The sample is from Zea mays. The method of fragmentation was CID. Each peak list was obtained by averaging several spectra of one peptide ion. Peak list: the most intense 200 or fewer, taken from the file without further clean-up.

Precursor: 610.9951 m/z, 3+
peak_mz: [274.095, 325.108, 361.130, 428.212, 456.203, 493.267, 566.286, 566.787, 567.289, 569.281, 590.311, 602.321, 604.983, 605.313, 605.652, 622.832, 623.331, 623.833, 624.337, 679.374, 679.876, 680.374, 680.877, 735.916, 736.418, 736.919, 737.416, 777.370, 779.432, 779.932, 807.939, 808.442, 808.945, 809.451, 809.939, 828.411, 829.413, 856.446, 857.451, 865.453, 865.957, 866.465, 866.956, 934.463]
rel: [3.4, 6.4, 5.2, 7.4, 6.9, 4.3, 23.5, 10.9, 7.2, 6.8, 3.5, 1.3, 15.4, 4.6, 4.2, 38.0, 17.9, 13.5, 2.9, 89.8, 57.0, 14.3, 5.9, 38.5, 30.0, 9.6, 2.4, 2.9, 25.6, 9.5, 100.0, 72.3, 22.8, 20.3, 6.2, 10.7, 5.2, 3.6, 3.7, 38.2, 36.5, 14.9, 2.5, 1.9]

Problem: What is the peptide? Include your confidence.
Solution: TDGSILLFRPEENAIR
Chance of being right: 99%

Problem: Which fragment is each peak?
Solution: 361.130 is b4+; 428.212 is int ENAI; 456.203 is b5-H2O+; 493.267 is b9-H2O++; 566.286 is y9++; 566.787 is y9++ 13C; 567.289 is y9++ 13C2; 569.281 is b6-H2O+; 602.321 is y5+; 604.983 is p-H2O+++; 605.313 is p-H2O+++ 13C; 605.652 is p-H2O+++ 13C2; 622.832 is y10++; 623.331 is y10++ 13C; 623.833 is y10++ 13C2; 624.337 is y10++ 13C3; 679.374 is y11++; 679.876 is y11++ 13C; 680.374 is y11++ 13C2; 680.877 is y11++ 13C3; 735.916 is y12++; 736.418 is y12++ 13C; 736.919 is y12++ 13C2; 737.416 is y12++ 13C3; 779.432 is y13++; 779.932 is y13++ 13C; 807.939 is y14++; 808.442 is y14++ 13C; 808.945 is y14++ 13C2; 809.451 is y14++ 13C3; 828.411 is y7+; 829.413 is y7+ 13C; 856.446 is y15-H2O++; 865.453 is y15++; 865.957 is y15++ 13C; 866.465 is y15++ 13C2; 866.956 is y15++ 13C3

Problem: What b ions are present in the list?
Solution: b4.

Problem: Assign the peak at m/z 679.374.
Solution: m/z 679.374 is assigned as y11++, that is, the last 11 residues (LLFRPEENAIR), charge 2+.

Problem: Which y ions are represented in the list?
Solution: y5, y7, y9, y10, y11, y12, y13, y14 and y15.